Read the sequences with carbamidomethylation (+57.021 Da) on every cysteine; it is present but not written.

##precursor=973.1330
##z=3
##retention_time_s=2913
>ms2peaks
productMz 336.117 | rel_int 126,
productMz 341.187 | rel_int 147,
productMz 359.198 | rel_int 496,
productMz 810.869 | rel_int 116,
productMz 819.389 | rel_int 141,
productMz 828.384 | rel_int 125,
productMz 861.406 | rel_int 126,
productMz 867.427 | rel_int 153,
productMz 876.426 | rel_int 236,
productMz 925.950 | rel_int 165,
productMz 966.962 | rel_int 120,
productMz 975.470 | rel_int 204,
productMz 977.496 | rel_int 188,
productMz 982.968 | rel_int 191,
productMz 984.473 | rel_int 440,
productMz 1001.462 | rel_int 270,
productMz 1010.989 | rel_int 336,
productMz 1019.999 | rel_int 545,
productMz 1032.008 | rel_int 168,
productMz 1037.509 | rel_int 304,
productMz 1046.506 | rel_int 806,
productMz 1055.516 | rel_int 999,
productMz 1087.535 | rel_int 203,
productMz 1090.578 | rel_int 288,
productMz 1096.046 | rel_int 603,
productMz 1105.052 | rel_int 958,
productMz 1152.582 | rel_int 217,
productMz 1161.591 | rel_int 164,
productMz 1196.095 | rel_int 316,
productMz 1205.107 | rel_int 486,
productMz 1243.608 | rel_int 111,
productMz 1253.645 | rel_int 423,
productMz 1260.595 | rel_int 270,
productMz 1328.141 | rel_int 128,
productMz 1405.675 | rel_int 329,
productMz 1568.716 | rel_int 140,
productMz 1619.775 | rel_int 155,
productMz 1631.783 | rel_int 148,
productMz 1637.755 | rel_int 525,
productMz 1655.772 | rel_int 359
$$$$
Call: unknown

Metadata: Source organism: Arabidopsis thaliana. Sample details: material: rosette leaf, StrepTactin affinity eluate. Proteins were proteolysed with trypsin. The experiment used Q Exactive as its mass spectrometer.